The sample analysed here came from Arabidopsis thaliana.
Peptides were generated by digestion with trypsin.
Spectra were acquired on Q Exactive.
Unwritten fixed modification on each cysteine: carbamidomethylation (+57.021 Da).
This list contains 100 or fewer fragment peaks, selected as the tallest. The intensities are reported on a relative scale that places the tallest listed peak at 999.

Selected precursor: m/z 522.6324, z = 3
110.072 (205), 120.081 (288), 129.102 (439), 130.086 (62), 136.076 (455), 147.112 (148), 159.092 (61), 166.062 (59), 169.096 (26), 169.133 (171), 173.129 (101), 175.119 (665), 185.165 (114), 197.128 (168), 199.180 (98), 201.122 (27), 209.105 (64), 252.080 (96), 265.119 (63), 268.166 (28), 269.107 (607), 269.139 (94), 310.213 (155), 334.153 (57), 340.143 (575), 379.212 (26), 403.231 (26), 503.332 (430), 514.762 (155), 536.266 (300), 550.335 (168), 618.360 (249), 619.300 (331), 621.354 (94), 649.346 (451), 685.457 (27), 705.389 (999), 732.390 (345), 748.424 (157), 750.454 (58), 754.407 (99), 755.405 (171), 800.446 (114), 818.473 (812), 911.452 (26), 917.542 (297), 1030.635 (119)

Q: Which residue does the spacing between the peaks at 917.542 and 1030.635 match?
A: Gap: 113.093 | Match: leucine or isoleucine (L/I) | Residue mass: 113.084

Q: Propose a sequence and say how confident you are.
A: {"MHAPVLVLSDSLKR": "firm, 99%"}

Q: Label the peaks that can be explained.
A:
m/z 110.072: H immonium
m/z 169.096: internal AP
m/z 169.133: internal PV-CO
m/z 173.129: internal LS-CO
m/z 175.119: y1
m/z 197.128: internal PV
m/z 201.122: internal LS
m/z 209.105: internal HA
m/z 268.166: internal APV
m/z 269.107: b2
m/z 310.213: internal PVL
m/z 340.143: b3
m/z 503.332: y4
m/z 536.266: b5
m/z 618.360: y5
m/z 621.354: a6
m/z 649.346: b6
m/z 705.389: y6
m/z 748.424: b7
m/z 818.473: y7
m/z 917.542: y8
m/z 1030.635: y9

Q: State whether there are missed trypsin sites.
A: Yes: after K13 (1 in all).

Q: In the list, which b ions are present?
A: b2, b3, b5, b6 and b7.

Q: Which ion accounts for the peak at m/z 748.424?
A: Identity of m/z 748.424: b7 - the first 7 residues (MHAPVLV), charge 1+.